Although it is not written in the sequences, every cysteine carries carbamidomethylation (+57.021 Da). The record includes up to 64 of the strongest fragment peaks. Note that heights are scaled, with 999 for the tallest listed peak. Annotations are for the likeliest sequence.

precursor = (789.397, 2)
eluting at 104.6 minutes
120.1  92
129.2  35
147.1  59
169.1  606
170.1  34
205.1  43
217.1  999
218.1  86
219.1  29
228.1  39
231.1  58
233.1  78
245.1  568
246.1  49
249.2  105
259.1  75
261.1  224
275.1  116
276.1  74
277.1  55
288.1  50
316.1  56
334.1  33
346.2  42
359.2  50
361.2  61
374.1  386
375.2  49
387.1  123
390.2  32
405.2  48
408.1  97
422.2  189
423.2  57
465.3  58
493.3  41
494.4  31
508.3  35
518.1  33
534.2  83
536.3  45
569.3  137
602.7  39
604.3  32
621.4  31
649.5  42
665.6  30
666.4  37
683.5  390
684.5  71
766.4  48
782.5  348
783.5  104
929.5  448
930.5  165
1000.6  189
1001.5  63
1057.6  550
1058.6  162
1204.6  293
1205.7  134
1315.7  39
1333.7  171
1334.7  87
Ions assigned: y1 +K (147.1), y2 +A (218.1), y3 +G (275.1), y4 +F (422.2), y5 +F (569.3), y6 +N (683.5), y7 +V (782.5), y8 +F (929.5), y8(2+) (465.3), y9 +A (1000.6), y10 +G (1057.6), y11 +F (1204.6), y12 +E (1333.7), b2 +IM (245.1), b3 +E (374.1), y4-17 (405.2), y6-17 (666.4), y12-18 (1315.7), b2-17 (228.1), a2 (217.1), a3 (346.2), a4 (493.3), a6 (621.4), immonium F (120.1), b3 iso1 (375.2), y4 iso1 (423.2), y6 iso1 (684.5), y7 iso1 (783.5), y8 iso1 (930.5), y9 iso1 (1001.5), y10 iso1 (1058.6), y11 iso1 (1205.7), y12 iso1 (1334.7)
Hits: {"IMEFGAFVNFFGAK": "confident, 99%"}
Modifications: none
Formula: C77H108N16O18S
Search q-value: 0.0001
Source protein: Polyribonucleotide nucleotidyltransferase (pnp, A9W8P8)
Residues: 633-646
Protein's organism: Methylorubrum extorquens
Observed mass: 1576.779 Da
Residues the ladder does not order: I1-M2

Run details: Sample: Methylorubrum extorquens PA1. Conditions of this sample: strain: PA1; material: bacterial cells. The protease used was trypsin. The measurements used Orbitrap Fusion as the mass spectrometer and HCD for fragmentation. MS2 resolution: low (0.5 m/z tolerance).